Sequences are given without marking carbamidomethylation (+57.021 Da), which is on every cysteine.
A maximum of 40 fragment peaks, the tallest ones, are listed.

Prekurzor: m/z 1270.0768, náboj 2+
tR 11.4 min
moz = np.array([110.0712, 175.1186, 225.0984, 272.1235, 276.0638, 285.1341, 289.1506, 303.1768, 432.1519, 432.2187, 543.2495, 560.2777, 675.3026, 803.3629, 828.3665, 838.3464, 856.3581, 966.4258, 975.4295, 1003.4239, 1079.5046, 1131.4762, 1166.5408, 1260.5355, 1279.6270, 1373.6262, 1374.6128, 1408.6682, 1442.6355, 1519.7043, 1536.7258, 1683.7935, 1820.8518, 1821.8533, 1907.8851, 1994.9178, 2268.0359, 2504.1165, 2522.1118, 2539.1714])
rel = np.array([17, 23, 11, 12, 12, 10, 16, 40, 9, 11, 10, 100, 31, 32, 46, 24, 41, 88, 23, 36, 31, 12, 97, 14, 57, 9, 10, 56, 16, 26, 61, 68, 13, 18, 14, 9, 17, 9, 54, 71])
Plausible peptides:
- GVDCLSSHFQELSIYQDQEQR - 0.99
Mods: only the fixed ones
Molecular formula: C107H163N31O39S
Calculated monoisotopic mass: 2538.1445 Da
Bonds covered: 18 of 20
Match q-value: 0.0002
Precursor neutral mass: 2538.139 Da
Order not shown by the fragments: G1-D3
Peaks accounted for: 175.1186 (y1) | 303.1768 (y2) | 432.2187 (y3) | 560.2777 (y4) | 675.3026 (y5) | 803.3629 (y6) | 966.4258 (y7) | 1079.5046 (y8) | 1166.5408 (y9) | 1279.6270 (y10) | 1408.6682 (y11) | 1536.7258 (y12) | 1683.7935 (y13) | 1820.8518 (y14) | 1907.8851 (y15) | 1994.9178 (y16) | 2268.0359 (y18) | 272.1235 (b3) | 432.1519 (b4) | 856.3581 (b8) | 1003.4239 (b9) | 1131.4762 (b10) | 1260.5355 (b11) | 543.2495 (y4-NH3) | 1519.7043 (y12-NH3) | 838.3464 (b8-H2O) | 1442.6355 (b13-H2O) | 828.3665 (a8) | 975.4295 (a9) | 225.0984 (internal SH) | 276.0638 (internal DC) | 285.1341 (internal HF) | 110.0712 (immonium H) | 1821.8533 (y14 isotope)

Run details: Conditions of this sample: material: cells. Proteins were cut into peptides with trypsin. Spectra from Orbitrap Fusion Lumos.